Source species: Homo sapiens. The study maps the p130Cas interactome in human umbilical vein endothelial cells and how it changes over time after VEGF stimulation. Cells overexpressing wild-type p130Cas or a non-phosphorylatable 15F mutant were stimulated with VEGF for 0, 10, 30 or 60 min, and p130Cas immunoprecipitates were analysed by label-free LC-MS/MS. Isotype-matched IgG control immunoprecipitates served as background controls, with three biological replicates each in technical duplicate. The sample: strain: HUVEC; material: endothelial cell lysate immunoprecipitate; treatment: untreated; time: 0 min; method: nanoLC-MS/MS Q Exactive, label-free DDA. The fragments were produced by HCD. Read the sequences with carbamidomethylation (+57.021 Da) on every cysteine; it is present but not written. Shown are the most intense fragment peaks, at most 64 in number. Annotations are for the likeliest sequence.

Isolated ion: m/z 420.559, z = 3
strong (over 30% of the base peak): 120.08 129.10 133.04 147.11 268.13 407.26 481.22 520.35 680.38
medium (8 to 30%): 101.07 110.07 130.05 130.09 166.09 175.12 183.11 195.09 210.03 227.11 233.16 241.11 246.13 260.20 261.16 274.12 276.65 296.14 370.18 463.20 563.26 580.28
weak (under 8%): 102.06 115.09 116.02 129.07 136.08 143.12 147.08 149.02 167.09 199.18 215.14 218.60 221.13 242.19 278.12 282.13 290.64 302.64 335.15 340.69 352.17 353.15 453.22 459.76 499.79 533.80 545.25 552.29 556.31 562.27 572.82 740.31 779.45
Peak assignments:
147.11	y1
260.20	y2
407.26	y3
520.35	y4
680.38	y5
340.69	y5^2+
779.45	y6
195.09	b2
296.14	b3
353.15	b4
481.22	b5
241.11	b5^2+
580.28	b6
290.64	b6^2+
740.31	b7
129.10	y1-H2O
130.09	y1-NH3
242.19	y2-H2O
278.12	b3-H2O
335.15	b4-H2O
463.20	b5-H2O
562.27	b6-H2O
563.26	b6-NH3
282.13	b6-NH3^2+
167.09	a2
453.22	a5
552.29	a6
233.16	internal LF-CO
246.13	internal CL-CO
261.16	internal LF
274.12	internal CL
101.07	immonium Q
110.07	immonium H
120.08	immonium F
133.04	immonium C(cam)
Candidate: GHTGQVCLFLK [very strong]
PTMs: only the fixed ones; Molecular formula: C56H90N16O15S; Calculated mass: 1258.6492 Da; Matched intensity: 75%; Bond coverage: 9 of 10; Species: Homo sapiens